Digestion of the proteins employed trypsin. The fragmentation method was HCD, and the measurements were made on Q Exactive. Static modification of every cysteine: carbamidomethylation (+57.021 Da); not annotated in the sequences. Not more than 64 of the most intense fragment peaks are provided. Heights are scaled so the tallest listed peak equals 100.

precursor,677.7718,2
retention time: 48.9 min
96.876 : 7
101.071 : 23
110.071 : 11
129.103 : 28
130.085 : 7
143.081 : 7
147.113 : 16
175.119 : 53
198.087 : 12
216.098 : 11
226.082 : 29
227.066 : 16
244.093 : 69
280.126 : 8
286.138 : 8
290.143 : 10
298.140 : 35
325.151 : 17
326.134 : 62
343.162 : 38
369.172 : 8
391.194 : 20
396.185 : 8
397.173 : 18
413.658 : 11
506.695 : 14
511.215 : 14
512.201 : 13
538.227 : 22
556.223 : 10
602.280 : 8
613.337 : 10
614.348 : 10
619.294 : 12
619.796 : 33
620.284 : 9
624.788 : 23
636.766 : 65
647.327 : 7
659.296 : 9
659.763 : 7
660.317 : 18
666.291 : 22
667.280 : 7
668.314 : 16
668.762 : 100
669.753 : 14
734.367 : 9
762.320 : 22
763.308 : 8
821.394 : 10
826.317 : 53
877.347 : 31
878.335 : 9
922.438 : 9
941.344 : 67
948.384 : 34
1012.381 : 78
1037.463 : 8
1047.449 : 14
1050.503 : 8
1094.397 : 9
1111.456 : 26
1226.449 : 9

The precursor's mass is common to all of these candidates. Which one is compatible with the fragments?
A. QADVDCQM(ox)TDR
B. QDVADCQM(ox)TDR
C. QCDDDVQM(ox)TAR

B
How many b and y ions does each candidate match? 8 for A, 14 for B and 1 for C.

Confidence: very high, 99%
Identified fragments:
- 101.071: a1
- 175.119: y1
- 216.098: a2
- 226.082: b2-H2O
- 227.066: b2-NH3
- 244.093: b2
- 286.138: int DVA
- 290.143: y2
- 325.151: b3-H2O
- 326.134: b3-NH3
- 343.162: b3
- 391.194: y3
- 396.185: b4-H2O
- 397.173: b4-NH3
- 413.658: y6^2
- 506.695: y8^2
- 511.215: b5-H2O
- 512.201: b5-NH3
- 538.227: y4
- 556.223: y9^2
- 666.291: y5
- 668.762: parent-H2O^2
- 762.320: y6-CH4SO
- 826.317: y6
- 877.347: y7-CH4SO
- 941.344: y7
- 948.384: y8-CH4SO
- 1012.381: y8
- 1047.449: y9-CH4SO
- 1111.456: y9